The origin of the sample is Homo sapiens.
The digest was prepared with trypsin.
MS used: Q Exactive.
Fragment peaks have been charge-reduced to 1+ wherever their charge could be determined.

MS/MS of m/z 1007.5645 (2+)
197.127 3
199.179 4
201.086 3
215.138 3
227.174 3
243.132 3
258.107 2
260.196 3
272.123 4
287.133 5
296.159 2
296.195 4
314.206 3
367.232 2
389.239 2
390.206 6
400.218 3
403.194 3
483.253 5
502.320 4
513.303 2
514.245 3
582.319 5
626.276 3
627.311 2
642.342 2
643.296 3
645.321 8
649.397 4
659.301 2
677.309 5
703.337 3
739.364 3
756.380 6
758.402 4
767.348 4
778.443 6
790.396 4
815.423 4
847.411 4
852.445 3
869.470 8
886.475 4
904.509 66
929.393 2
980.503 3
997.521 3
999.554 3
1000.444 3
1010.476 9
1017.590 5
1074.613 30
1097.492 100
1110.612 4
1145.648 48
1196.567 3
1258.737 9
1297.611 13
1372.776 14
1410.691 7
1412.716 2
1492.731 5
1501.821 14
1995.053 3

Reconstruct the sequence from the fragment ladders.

Precursor record: m/z 1007.5645 | charge 2+ | neutral mass 2013.114 Da.

y series from the C-terminal end, starting value H2O + H+ (19.018):
y2 260.196: +241.178 = possibly K + L/I (order not shown)
y3 389.239: +129.043 = E
y4 502.320: +113.081 = L/I
y5 649.397: +147.077 = F
y 904.509: +255.112 = an open gap
y 1017.590: +113.081 = L/I
y 1074.613: +57.023 = G
y 1145.648: +71.035 = A
y 1258.737: +113.089 = L/I
y 1372.776: +114.039 = N
y 1501.821: +129.045 = E
From the end of the y ladder to the whole peptide (MH+): 512.30 = an open gap

b ladder (N-terminus first), start = proton (1.007):
b2 227.174: +226.167 = a mass that would fit L/I + L/I
b3 314.206: +87.032 = S
b5 513.303: +199.097 = possibly A + Q (order not shown)
b6 642.342: +129.039 = E
b7 756.380: +114.038 = N
b8 869.470: +113.090 = L/I
b 997.521: +128.051 = possibly Q, or A + G (order not shown)
b 1110.612: +113.091 = L/I

These steps get as far as <226.167>S<199.097>ENLAGL<255.112>FLE<241.178>, leaving the gaps open. Each L may be isoleucine.

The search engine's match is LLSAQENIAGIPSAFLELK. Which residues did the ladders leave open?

226.167 Da is LL, whose residues add up to 226.168.
199.097 Da is AQ, whose residues add up to 199.096.
255.112 Da is PSA, whose residues add up to 255.122.
241.178 Da is LK, whose residues add up to 241.179.
The peptide's calculated mass is 2013.115 Da.

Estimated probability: 99%
What each peak is: [(260.196, "y2+"), (389.239, "y3+"), (502.320, "y4+"), (649.397, "y5+"), (904.509, "y8+"), (1017.590, "y9+"), (1074.613, "y10+"), (1145.648, "y11+"), (1258.737, "y12+"), (1372.776, "y13+"), (1501.821, "y14+"), (227.174, "b2+"), (314.206, "b3+"), (513.303, "b5+"), (642.342, "b6+"), (756.380, "b7+"), (869.470, "b8+"), (997.521, "b10+"), (1110.612, "b11+"), (296.195, "b3-H2O+"), (367.232, "b4-H2O+"), (739.364, "b7-NH3+"), (852.445, "b8-NH3+"), (980.503, "b10-NH3+"), (199.179, "a2+"), (215.138, "internal-LE-CO"), (243.132, "internal-LE"), (258.107, "internal-QE"), (287.133, "internal-SAQ"), (400.218, "internal-LSAQ"), (403.194, "internal-PSAF"), (645.321, "internal-PSAFLE")]